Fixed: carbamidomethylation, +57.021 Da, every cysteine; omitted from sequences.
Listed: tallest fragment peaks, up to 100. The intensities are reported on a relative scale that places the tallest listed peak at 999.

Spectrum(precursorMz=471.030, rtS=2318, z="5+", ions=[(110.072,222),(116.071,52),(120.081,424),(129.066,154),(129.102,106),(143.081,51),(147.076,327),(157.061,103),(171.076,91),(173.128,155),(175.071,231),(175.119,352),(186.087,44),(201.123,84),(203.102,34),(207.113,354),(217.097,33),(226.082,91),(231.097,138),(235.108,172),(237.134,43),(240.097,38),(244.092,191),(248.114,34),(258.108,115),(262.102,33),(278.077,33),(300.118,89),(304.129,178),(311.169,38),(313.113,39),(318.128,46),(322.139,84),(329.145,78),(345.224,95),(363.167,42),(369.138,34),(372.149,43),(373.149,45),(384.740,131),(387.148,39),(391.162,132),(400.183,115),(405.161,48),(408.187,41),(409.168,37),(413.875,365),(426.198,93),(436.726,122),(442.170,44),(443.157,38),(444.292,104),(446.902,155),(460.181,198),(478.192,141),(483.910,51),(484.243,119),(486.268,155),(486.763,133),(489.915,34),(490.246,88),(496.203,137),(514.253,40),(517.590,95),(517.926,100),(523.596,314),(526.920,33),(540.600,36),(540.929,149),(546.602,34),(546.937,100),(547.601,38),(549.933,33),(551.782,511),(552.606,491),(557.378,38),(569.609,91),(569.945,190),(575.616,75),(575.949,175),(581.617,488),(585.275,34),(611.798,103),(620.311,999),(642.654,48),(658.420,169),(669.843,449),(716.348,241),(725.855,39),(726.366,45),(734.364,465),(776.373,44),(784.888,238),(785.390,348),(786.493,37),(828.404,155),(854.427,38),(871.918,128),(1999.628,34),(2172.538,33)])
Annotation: 110.072 [imm. H]; 120.081 [imm. F]; 147.076 [a2]; 157.061 [b2-H2O]; 173.128 [internal SL-CO]; 175.071 [b2]; 175.119 [y1]; 201.123 [internal SL]; 203.102 [internal TE-CO]; 207.113 [internal SF-CO]; 217.097 [internal SF-H2O]; 231.097 [internal TE]; 235.108 [internal SF]; 237.134 [internal VH]; 244.092 [b3-H2O]; 262.102 [b3]; 300.118 [internal STE-H2O]; 304.129 [internal SSF-H2O]; 318.128 [internal STE]; 322.139 [internal SSF]; 391.162 [b4-H2O]; 405.161 [internal SSTE]; 409.168 [b4]; 413.875 [y10³⁺]; 436.726 [y7²⁺]; 446.902 [y11³⁺]; 478.192 [b5-H2O]; 486.268 [y8²⁺]; 489.915 [y12³⁺]; 496.203 [b5]; 523.596 [y13³⁺]; 551.782 [y9²⁺]; 552.606 [y14³⁺]; 581.617 [y15³⁺]; 611.798 [y10-NH3²⁺]; 620.311 [y10²⁺]; 669.843 [y11²⁺]; 716.348 [y6]; 725.855 [y12-NH3²⁺]; 726.366 [y19³⁺]; 734.364 [y12²⁺]; 776.373 [y13-NH3²⁺]; 784.888 [y13²⁺]; 785.390 [y13²⁺+i]; 828.404 [y14²⁺]; 854.427 [y7-H2O]; 871.918 [y15²⁺]
Peptide call: SSSFSLSSTEVHMVRPGYSHR, probability 99%
Chemical formula: C100H155N31O33S
Cleavages seen: 15 of 20
Protein match: Protein associated with UVRAG as autophagy enhancer (RUBCNL, Q9H714)
Residues: 124-144
Species: Homo sapiens
Stretches of unproven order: P16-H20

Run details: Material from Homo sapiens was analysed. The protease here was trypsin. Fragmentation by HCD.